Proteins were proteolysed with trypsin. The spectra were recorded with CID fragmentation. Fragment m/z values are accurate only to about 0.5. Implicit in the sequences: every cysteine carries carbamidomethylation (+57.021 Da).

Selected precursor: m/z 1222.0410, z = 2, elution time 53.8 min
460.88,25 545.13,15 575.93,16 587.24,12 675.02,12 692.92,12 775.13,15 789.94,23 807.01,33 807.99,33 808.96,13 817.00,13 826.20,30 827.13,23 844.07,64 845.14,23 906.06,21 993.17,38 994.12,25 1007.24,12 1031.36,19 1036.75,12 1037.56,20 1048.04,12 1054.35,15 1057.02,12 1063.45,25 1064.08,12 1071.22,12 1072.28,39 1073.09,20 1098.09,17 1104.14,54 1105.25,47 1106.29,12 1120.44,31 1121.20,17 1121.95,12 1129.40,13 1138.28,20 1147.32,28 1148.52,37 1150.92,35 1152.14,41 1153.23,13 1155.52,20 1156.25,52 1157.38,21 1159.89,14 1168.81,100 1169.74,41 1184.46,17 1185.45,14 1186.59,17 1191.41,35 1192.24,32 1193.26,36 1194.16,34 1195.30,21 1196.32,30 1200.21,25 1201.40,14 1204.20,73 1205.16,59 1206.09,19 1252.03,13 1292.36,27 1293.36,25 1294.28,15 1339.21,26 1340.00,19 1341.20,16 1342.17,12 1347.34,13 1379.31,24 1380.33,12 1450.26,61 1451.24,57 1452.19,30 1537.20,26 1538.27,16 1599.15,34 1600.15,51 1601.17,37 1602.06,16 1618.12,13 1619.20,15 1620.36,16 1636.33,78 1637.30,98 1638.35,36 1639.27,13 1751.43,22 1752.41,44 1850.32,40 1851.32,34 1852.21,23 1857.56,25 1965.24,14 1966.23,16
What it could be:
* WLATDKEPYSTSASVDVDCNAN (confidence 99%)
Calculated mass: 2442.0645 Da
Cleavages seen: 12 of 21
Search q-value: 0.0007
Cleavage: one end was not made by the enzyme
Residues the ladder does not order: W1-L2, T4-E7, P8-Y9, V17-N20, A21-N22
Fragment ions: y7 807.01 | y8 +V 906.06 | y9 +S 993.17 | y10 +A 1064.08 | y12 +TS 1252.03 | y13 +S 1339.21 | y19²⁺ 1036.75 | y20²⁺ +A 1072.28 | b7 844.07 | b9 +PY 1104.14 | b10 +S 1191.41 | b11 +T 1292.36 | b12 +S 1379.31 | b13 +A 1450.26 | b15 +SV 1636.33 | b16 +D 1751.43 | b20²⁺ 1120.44 | y4-NH3 460.88 | y5-NH3 575.93 | y6-NH3 675.02 | y7-NH3 789.94 | b7-H2O 826.20 | b7 iso1 845.14 | y9 iso1 994.12 | b9 iso1 1105.25 | b10 iso1 1192.24 | b11 iso1 1293.36 | b12 iso1 1380.33 | b13 iso1 1451.24 | b15 iso1 1637.30